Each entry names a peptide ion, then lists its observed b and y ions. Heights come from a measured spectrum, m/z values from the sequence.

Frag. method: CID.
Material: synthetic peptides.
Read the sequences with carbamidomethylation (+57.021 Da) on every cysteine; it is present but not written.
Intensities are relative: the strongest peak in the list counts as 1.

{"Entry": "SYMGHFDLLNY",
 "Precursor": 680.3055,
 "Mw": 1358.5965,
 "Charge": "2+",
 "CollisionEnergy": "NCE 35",
 "moz": [251.103, 296.124, 362.150, 382.143, 409.208, 439.165, 461.227, 476.205, 522.292, 532.747, 555.258, 589.769, 637.319, 723.292, 784.388, 838.319, 921.446, 951.403, 978.468, 1064.487, 1109.508, 1178.530, 1272.572],
 "i": [0.04, 0.40, 0.01, 0.01, 0.14, 0.01, 0.01, 0.02, 0.04, 0.22, 0.05, 0.85, 0.02, 0.03, 0.04, 0.10, 0.01, 0.37, 0.06, 1.00, 0.06, 0.21, 0.01],
 "ion": ["b2", "y2", "b6^2", "b3", "y3", "b4", "y7^2", "b8^2", "y4", "b9^2", "y9^2", "b10^2", "y5", "b6", "y6", "b7", "y7", "b8", "y8", "b9", "y9", "b10", "y10"]}

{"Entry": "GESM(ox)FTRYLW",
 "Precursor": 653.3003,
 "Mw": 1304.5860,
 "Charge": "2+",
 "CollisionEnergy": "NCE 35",
 "moz": [187.071, 205.097, 274.103, 318.181, 413.182, 421.139, 443.235, 481.245, 494.713, 516.752, 551.255, 560.268, 568.207, 624.790, 637.346, 669.255, 738.393, 825.356, 885.462, 988.419, 1032.497, 1101.503, 1119.529],
 "i": [0.01, 0.18, 0.01, 0.07, 0.01, 0.01, 0.01, 0.06, 0.06, 0.01, 0.81, 0.11, 0.03, 0.02, 0.05, 0.02, 0.05, 0.16, 0.04, 0.15, 0.01, 1.00, 0.02],
 "ion": ["b2", "y1", "b3", "y2", "b7^2", "b4", "y6^2", "y3", "b8^2", "y7^2", "b9^2", "y8^2", "b5", "y9^2", "y4", "b6", "y5", "b7", "y6", "b8", "y7", "b9", "y8"]}

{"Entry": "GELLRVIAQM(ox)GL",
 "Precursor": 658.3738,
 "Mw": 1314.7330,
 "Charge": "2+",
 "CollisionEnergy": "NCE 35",
 "moz": [187.071, 189.123, 300.155, 336.159, 391.250, 413.239, 426.769, 464.217, 490.798, 508.800, 535.254, 564.316, 565.342, 569.341, 592.826, 629.863, 648.339, 668.409, 747.407, 781.493, 852.530, 903.508, 980.589, 1016.592, 1127.624, 1129.676, 1184.646],
 "i": [0.01, 0.01, 0.01, 0.19, 0.01, 0.01, 0.01, 0.23, 0.04, 0.01, 0.67, 0.21, 0.15, 0.09, 0.34, 0.01, 0.06, 0.09, 0.06, 1.00, 0.56, 0.05, 0.29, 0.02, 0.01, 0.01, 0.01],
 "ion": ["b2", "y2", "b3", "y3", "b7^2", "b4", "b8^2", "y4", "b9^2", "y9^2", "y5", "b10^2", "y10^2", "b5", "b11^2", "y11^2", "y6", "b6", "y7", "b7", "b8", "y8", "b9", "y9", "b10", "y10", "b11"]}

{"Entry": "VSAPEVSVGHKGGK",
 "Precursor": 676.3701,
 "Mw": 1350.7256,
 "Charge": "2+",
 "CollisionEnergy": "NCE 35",
 "moz": [204.134, 258.145, 261.156, 355.198, 385.219, 389.251, 434.754, 482.248, 484.240, 499.275, 526.310, 546.296, 547.801, 574.807, 583.309, 583.320, 583.331, 603.317, 626.836, 670.341, 682.399, 769.409, 769.432, 826.430, 868.500, 963.489, 997.543, 1091.584, 1094.595, 1148.606, 1165.632, 1205.627, 1252.664],
 "i": [0.01, 0.01, 0.07, 0.01, 0.01, 0.05, 0.04, 0.01, 0.11, 0.02, 0.05, 0.01, 1.00, 0.15, 0.90, 0.90, 0.90, 0.03, 0.28, 0.01, 0.05, 0.37, 0.37, 0.01, 0.18, 0.07, 0.05, 0.12, 0.23, 0.02, 0.03, 0.03, 0.01],
 "ion": ["y2", "b3", "y3", "b4", "y8^2", "y4", "y9^2", "b10^2", "b5", "y10^2", "y5", "b11^2", "y11^2", "b12^2", "b6", "y12^2", "y6", "b13^2", "y13^2", "b7", "y7", "b8", "y8", "b9", "y9", "b10", "y10", "b11", "y11", "b12", "y12", "b13", "y13"]}

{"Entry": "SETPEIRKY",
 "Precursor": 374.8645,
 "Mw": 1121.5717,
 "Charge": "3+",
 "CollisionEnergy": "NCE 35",
 "moz": [182.081, 217.082, 233.642, 290.184, 310.176, 318.130, 354.706, 403.232, 407.209, 415.182, 453.756, 466.277, 471.256, 518.277, 544.225, 579.361, 708.404, 805.457],
 "i": [0.01, 0.17, 0.01, 0.20, 0.01, 0.02, 0.01, 0.09, 0.01, 0.01, 1.00, 0.01, 0.02, 0.04, 0.01, 0.01, 0.01, 0.01],
 "ion": ["y1", "b2", "y3^2", "y4^2", "y2", "b3", "y5^2", "y6^2", "b7^2", "b4", "y7^2", "y3", "b8^2", "y8^2", "b5", "y4", "y5", "y6"]}

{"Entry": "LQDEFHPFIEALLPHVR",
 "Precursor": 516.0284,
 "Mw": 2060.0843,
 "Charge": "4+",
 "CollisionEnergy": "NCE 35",
 "moz": [170.105, 175.119, 206.127, 207.799, 242.150, 245.494, 254.653, 269.173, 274.187, 311.195, 312.187, 357.177, 367.737, 385.677, 398.905, 403.256, 411.246, 431.256, 434.203, 467.777, 476.942, 486.219, 508.299, 524.319, 525.965, 564.280, 568.979, 596.642, 597.853, 621.383, 628.801, 629.665, 633.288, 646.380, 664.320, 714.909, 720.862, 734.467, 770.347, 777.404, 788.443, 805.504, 825.930, 852.965, 867.400, 910.478, 934.547, 974.507, 1014.468, 1047.631, 1127.552, 1194.699, 1256.595, 1291.752, 1327.632, 1440.716],
 "i": [0.01, 0.01, 0.02, 0.03, 0.20, 0.02, 0.31, 0.01, 0.03, 0.05, 0.01, 0.03, 0.02, 0.02, 0.01, 0.05, 0.07, 0.32, 0.01, 0.01, 0.04, 0.05, 1.00, 0.02, 0.13, 0.01, 0.06, 0.01, 0.01, 0.10, 0.04, 0.02, 0.01, 0.09, 0.33, 0.02, 0.25, 0.04, 0.08, 0.03, 0.01, 0.02, 0.01, 0.01, 0.01, 0.01, 0.01, 0.01, 0.01, 0.01, 0.01, 0.01, 0.01, 0.01, 0.01, 0.01],
 "ion": ["y4^3", "y1", "y3^2", "y5^3", "b2", "y6^3", "y4^2", "y7^3", "y2", "y5^2", "y8^3", "b3", "y6^2", "b6^2", "y10^3", "y7^2", "y3", "y11^3", "b7^2", "y8^2", "y12^3", "b4", "y4", "y9^2", "y13^3", "b9^2", "y14^3", "b15^3", "y10^2", "y5", "b10^2", "b16^3", "b5", "y11^2", "b11^2", "y12^2", "b12^2", "y6", "b6", "b13^2", "y13^2", "y7", "b14^2", "y14^2", "b7", "y15^2", "y8", "y16^2", "b8", "y9", "b9", "y10", "b10", "y11", "b11", "b12"]}

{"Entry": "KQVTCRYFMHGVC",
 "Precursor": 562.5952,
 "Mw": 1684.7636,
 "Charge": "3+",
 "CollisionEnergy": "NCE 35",
 "moz": [178.618, 179.048, 229.142, 236.602, 257.161, 278.117, 302.123, 309.157, 335.138, 356.229, 375.657, 387.208, 457.188, 457.277, 472.197, 535.239, 542.274, 603.238, 607.794, 615.254, 617.308, 665.778, 676.324, 704.834, 715.312, 750.306, 754.368, 773.409, 779.342, 913.370, 936.472, 1069.471, 1083.540, 1214.581, 1229.501, 1330.549, 1351.640, 1408.661, 1429.617],
 "i": [0.01, 0.17, 0.01, 0.01, 0.01, 0.03, 0.01, 0.01, 0.04, 0.01, 0.01, 0.01, 0.01, 0.01, 0.05, 0.02, 0.03, 0.02, 0.03, 0.01, 0.01, 0.09, 0.32, 0.24, 0.29, 0.02, 1.00, 0.01, 0.76, 0.01, 0.01, 0.01, 0.01, 0.01, 0.01, 0.01, 0.01, 0.01, 0.01],
 "ion": ["b3^2", "y1", "b4^2", "y4^2", "b2", "y2", "y5^2", "b5^2", "y3", "b3", "y6^2", "b6^2", "y7^2", "b4", "y4", "y8^2", "b8^2", "y5", "b9^2", "y9^2", "b5", "y10^2", "b10^2", "b11^2", "y11^2", "y6", "b12^2", "b6", "y12^2", "y7", "b7", "y8", "b8", "b9", "y9", "y10", "b10", "b11", "y11"]}

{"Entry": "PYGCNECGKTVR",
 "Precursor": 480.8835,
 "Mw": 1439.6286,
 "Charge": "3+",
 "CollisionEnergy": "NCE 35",
 "moz": [175.119, 188.121, 252.169, 261.123, 274.187, 280.679, 318.145, 360.695, 375.235, 425.216, 478.175, 503.330, 560.352, 562.253, 590.763, 672.295, 720.382, 721.261, 849.425, 881.292, 938.313, 963.468, 1066.408],
 "i": [0.02, 0.01, 0.01, 0.07, 0.01, 0.01, 0.02, 0.09, 0.05, 0.01, 0.01, 0.01, 0.04, 0.06, 1.00, 0.54, 0.04, 0.03, 0.01, 0.01, 0.01, 0.01, 0.01],
 "ion": ["y1", "y3^2", "y4^2", "b2", "y2", "y5^2", "b3", "y6^2", "y3", "y7^2", "b4", "y4", "y5", "y9^2", "y10^2", "y11^2", "y6", "b6", "y7", "b7", "b8", "y8", "b9"]}

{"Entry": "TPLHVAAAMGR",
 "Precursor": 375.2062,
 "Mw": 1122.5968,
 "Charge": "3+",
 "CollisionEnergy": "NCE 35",
 "moz": [116.574, 175.119, 182.094, 199.108, 217.613, 225.129, 232.140, 253.131, 274.663, 288.650, 310.182, 312.192, 338.184, 345.700, 363.181, 381.219, 406.713, 434.218, 446.739, 449.251, 463.255, 475.250, 505.255, 511.782, 548.319, 576.292, 619.356, 675.361, 690.393, 761.430, 812.420],
 "i": [0.01, 0.05, 0.06, 0.10, 0.14, 0.01, 0.33, 0.12, 0.28, 0.10, 0.90, 0.01, 0.15, 0.40, 0.71, 0.03, 0.07, 0.61, 0.04, 0.33, 0.76, 0.01, 1.00, 0.78, 0.16, 0.26, 0.12, 0.05, 0.13, 0.09, 0.01],
 "ion": ["y2^2", "y1", "y3^2", "b2", "y4^2", "b4^2", "y2", "y5^2", "b5^2", "y6^2", "b6^2", "b3", "y7^2", "b7^2", "y3", "b8^2", "y8^2", "y4", "b9^2", "b4", "y9^2", "b10^2", "y5", "y10^2", "b5", "y6", "b6", "y7", "b7", "b8", "y8"]}

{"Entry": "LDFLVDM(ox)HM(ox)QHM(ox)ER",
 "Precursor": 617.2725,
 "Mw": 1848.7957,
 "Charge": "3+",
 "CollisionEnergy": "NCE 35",
 "moz": [175.119, 229.118, 304.162, 376.187, 432.179, 451.197, 489.271, 494.234, 500.708, 567.752, 574.226, 588.256, 588.339, 631.739, 631.781, 681.273, 700.310, 703.366, 716.314, 737.815, 811.350, 838.349, 850.401, 863.350, 868.863, 987.460, 1000.409, 1134.496, 1147.444, 1262.471, 1262.554],
 "i": [0.01, 0.09, 0.01, 0.21, 0.02, 0.01, 0.07, 0.01, 0.05, 0.05, 0.24, 0.12, 0.12, 0.36, 0.36, 1.00, 0.01, 0.02, 0.01, 0.52, 0.85, 0.05, 0.01, 0.01, 0.34, 0.01, 0.01, 0.01, 0.01, 0.01, 0.01],
 "ion": ["y1", "b2", "y2", "b3", "y6^2", "y3", "b4", "b8^2", "y7^2", "b9^2", "y8^2", "y4", "b5", "y9^2", "b10^2", "y10^2", "b11^2", "b6", "y5", "y11^2", "y12^2", "b13^2", "b7", "y6", "y13^2", "b8", "y7", "b9", "y8", "y9", "b10"]}

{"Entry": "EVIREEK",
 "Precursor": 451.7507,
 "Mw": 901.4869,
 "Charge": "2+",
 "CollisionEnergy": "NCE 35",
 "moz": [147.113, 229.118, 276.155, 281.153, 314.177, 337.695, 342.202, 387.229, 405.198, 498.303, 561.299, 627.346, 674.383, 756.389, 773.452],
 "i": [0.13, 0.04, 0.50, 0.03, 0.03, 0.08, 0.04, 0.31, 0.10, 0.10, 0.13, 1.00, 0.25, 0.38, 0.03],
 "ion": ["y1", "b2", "y2", "y4^2", "b5^2", "y5^2", "b3", "y6^2", "y3", "b4", "y4", "b5", "y5", "b6", "y6"]}

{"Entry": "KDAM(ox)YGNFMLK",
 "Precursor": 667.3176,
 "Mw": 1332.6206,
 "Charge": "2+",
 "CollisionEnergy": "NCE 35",
 "moz": [244.129, 260.197, 315.166, 355.189, 391.237, 398.668, 462.202, 472.203, 510.238, 538.306, 545.757, 594.265, 603.270, 625.265, 652.349, 682.286, 796.329, 872.433, 943.398, 1019.469, 1074.438, 1090.506, 1187.522, 1205.533],
 "i": [0.39, 0.20, 0.65, 0.29, 0.06, 0.05, 0.03, 0.16, 0.48, 0.43, 0.07, 0.19, 0.30, 0.48, 0.32, 0.03, 0.10, 0.05, 0.21, 0.55, 0.49, 0.58, 1.00, 0.24],
 "ion": ["b2", "y2", "b3", "y6^2", "y3", "b7^2", "b4", "b8^2", "y8^2", "y4", "y9^2", "b10^2", "y10^2", "b5", "y5", "b6", "b7", "y7", "b8", "y8", "b9", "y9", "b10", "y10"]}

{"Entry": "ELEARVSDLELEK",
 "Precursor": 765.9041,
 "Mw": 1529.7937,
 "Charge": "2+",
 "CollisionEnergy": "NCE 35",
 "moz": [243.134, 276.155, 372.177, 389.239, 393.211, 450.725, 507.267, 518.282, 571.788, 580.320, 599.315, 631.366, 644.841, 692.851, 698.383, 701.383, 746.393, 785.415, 833.425, 900.442, 932.494, 1013.526, 1088.595, 1142.569, 1159.632, 1255.653, 1288.674, 1384.695, 1401.758],
 "i": [0.03, 0.05, 0.03, 0.20, 0.01, 0.01, 0.01, 0.06, 0.07, 0.53, 0.07, 0.86, 0.06, 0.03, 0.03, 0.34, 0.03, 0.06, 0.06, 1.00, 0.06, 0.19, 0.02, 0.63, 0.05, 0.29, 0.03, 0.37, 0.01],
 "ion": ["b2", "y2", "b3", "y3", "b7^2", "b8^2", "b9^2", "y4", "b10^2", "y10^2", "b5", "y5", "y11^2", "b12^2", "b6", "y12^2", "y6", "b7", "y7", "b8", "y8", "b9", "y9", "b10", "y10", "b11", "y11", "b12", "y12"]}